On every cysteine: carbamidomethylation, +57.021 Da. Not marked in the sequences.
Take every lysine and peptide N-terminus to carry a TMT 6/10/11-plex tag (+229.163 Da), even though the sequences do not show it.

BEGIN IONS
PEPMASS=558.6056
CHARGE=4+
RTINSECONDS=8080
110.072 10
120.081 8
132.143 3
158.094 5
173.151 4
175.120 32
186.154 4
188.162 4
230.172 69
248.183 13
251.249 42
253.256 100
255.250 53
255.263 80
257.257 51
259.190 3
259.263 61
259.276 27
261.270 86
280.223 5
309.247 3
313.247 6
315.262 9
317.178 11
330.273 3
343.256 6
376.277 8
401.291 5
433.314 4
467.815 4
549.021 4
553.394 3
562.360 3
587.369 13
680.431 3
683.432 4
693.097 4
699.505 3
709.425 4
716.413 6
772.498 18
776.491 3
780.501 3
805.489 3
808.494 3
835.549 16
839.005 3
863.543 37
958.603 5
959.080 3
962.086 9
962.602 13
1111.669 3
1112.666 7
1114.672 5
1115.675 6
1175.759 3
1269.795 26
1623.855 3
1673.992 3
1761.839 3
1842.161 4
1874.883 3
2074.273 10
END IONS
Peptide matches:
- KFEVPVKEWIIR - 99%
Modifications: only the fixed ones; Formula: C99[13C]12H178N21[15N]3O23; Calculated mass: 2230.3810 Da; Cleavages seen: 6 of 11; Source protein: Uncharacterized protein (MGAL_10B060904, A0A8B6ECQ5); Protein positions: 543-554; Species: Mytilus galloprovincialis; Residues whose order the peaks leave open: K1-E3, P5-K7
Ion assignments:
  120.081 Imm-F
  158.094 y1-NH3
  175.120 y1
  230.172 cleaved tag
  401.291 y3
  549.021 b8^3
  587.369 y4
  716.413 y5
  835.549 a3
  863.543 b3
  1269.795 y8

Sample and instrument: The origin of the sample is Mytilus galloprovincialis. The sample: material: oocytes; multiplexed conditions: seawater control, DMSO 1.5 M, ethylene glycol 1.5 M, each cryoprotectant with flash freezing or monitored slow freezing; fraction: 8. Cleavage enzyme: trypsin. Acquired on LTQ Orbitrap Elite.